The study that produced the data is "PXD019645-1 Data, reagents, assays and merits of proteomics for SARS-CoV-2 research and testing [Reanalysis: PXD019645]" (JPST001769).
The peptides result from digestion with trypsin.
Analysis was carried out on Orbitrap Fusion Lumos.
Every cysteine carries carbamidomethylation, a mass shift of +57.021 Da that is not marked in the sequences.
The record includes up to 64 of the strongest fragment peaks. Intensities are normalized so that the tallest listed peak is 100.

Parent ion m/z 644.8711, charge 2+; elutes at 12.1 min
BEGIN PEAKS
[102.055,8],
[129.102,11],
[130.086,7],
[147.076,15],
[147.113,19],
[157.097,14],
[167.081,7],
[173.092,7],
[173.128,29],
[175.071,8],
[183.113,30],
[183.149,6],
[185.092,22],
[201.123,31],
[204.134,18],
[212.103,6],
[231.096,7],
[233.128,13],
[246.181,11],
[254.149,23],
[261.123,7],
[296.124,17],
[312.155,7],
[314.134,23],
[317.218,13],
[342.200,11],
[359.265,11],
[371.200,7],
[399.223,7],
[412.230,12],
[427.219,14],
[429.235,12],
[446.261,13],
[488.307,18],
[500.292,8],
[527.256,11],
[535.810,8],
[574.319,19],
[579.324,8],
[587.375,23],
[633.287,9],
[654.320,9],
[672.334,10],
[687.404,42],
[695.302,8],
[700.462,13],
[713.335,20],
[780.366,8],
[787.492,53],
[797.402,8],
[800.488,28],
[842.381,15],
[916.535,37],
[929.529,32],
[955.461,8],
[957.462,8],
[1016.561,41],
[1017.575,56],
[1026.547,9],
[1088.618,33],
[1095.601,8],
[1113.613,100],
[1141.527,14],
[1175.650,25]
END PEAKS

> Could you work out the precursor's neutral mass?
The neutral mass is 1287.728 Da, from (m/z − 1.00728) × 2.

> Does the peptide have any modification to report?
No modification to report.

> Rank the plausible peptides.
LSATESIVEIVK
Certainty: almost certain
Could also be: n/a

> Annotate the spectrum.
{"102.055": "imm E", "129.102": "y1-H2O", "130.086": "y1-NH3", "147.113": "y1", "173.128": "a2", "183.113": "b2-H2O", "201.123": "b2", "246.181": "y2", "254.149": "b3-H2O", "342.200": "internal-IVE", "359.265": "y3", "429.235": "internal-ESIV", "488.307": "y4", "500.292": "y9-H2O++", "535.810": "y10-H2O++", "579.324": "y11-H2O++", "587.375": "y5", "700.462": "y6", "787.492": "y7", "916.535": "y8", "1017.575": "y9", "1088.618": "y10", "1175.650": "y11"}
Probably co-isolated: QTLPYSVADLEWDAGHK [z=3] - y4 412.230, y5 527.256, y6 713.335, y7 842.381, y8 955.461, y10 1141.527